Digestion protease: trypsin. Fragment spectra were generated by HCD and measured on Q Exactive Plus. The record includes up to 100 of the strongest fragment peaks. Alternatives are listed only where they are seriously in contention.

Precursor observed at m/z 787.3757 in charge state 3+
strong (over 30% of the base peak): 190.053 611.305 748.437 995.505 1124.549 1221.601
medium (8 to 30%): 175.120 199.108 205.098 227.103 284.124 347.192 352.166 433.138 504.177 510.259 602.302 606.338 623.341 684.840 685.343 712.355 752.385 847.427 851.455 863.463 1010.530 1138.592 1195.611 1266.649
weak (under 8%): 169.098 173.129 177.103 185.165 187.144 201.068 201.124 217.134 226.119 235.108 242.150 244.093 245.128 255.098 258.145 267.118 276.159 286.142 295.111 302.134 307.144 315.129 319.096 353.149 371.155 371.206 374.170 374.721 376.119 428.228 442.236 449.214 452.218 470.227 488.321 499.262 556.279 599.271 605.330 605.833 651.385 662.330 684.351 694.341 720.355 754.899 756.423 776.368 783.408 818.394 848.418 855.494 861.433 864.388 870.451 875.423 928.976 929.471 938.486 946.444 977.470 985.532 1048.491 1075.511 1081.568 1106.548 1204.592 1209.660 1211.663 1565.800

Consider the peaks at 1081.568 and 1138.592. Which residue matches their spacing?
The residue matching the gap of 57.024 is glycine (G), residue mass 57.021.

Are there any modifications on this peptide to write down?
Yes, the following: acetylation on the N-terminus, oxidation on M1 and a diglycine remnant of ubiquitin on K10.

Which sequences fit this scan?
(+42.01)-M(+15.99)EGGAYGAGK(+114.04)AGGAFDPYTLVR
Chance of being right: 0.99

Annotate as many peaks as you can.
748.44 is y6+ | 190.05 is b1+ | 1266.65 is y12+ | 1195.61 is y11+ | 433.14 is b4+ | 1010.53 is y8+ | 863.46 is y7+ | 175.12 is y1+ | 504.18 is b5+ | 1138.59 is y10+ | 1081.57 is y9+ | 428.23 is int. GAGK(+114.04) | 488.32 is y4+ | 315.13 is int. EGGA | 371.21 is int. AGK(+114.04) | 374.72 is y6++ | 929.47 is y17++ isotope | 376.12 is b3+ | 255.10 is b2-CH4SO+ | 319.10 is b2+ | 1565.80 is y14+ | 783.41 is y14++ | 651.39 is y5+ | 244.09 is int. EGG | 928.98 is y17++ | 754.90 is y13++
Likely also present: FGFPEGSVELYAEK/2 at m/z 786.88, with 205.10 is b2+ | 347.19 is y3+ | 352.17 is b3+ | 510.26 is y4+ | 623.34 is y5+ | 752.39 is y6+ | 851.46 is y7+ | 938.49 is y8+ | 995.51 is y9+ | 1124.55 is y10+ | 1221.60 is y11+